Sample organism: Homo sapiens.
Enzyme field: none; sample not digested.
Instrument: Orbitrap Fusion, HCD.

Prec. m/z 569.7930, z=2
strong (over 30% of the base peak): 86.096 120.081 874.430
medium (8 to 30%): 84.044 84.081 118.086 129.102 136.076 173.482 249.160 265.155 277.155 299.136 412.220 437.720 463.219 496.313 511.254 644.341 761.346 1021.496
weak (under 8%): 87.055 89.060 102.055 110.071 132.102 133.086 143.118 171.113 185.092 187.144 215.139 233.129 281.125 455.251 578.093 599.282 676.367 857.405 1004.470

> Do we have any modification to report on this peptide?
No reportable modification.

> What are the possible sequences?
1. YLADPSNLFV, near certain

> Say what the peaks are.
118.086 [y(1)], 265.155 [y(2)], 676.367 [y(6)], 277.155 [b(2)], 463.219 [b(4)], 761.346 [b(7)], 874.430 [b(8)], 1021.496 [b(9)], 857.405 [b(8)-17], 1004.470 [b(9)-17], 249.160 [a(2)], 185.092 [int(PS)], 281.125 [int(PSN-18)], 299.136 [int(PSN)], 412.220 [int(PSNL)], 86.096 [L/I immonium], 87.055 [N immonium], 120.081 [F immonium], 136.076 [Y immonium]

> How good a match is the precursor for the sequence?
Using the theoretical m/z of 569.7926, one obtains an error of +0.7 ppm.

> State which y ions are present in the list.
y1, y2 and y6.

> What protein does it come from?
Protein MEMO1 (MEMO1, Q9Y316), residues 176 to 185.

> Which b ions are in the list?
b2, b4, b7, b8 and b9.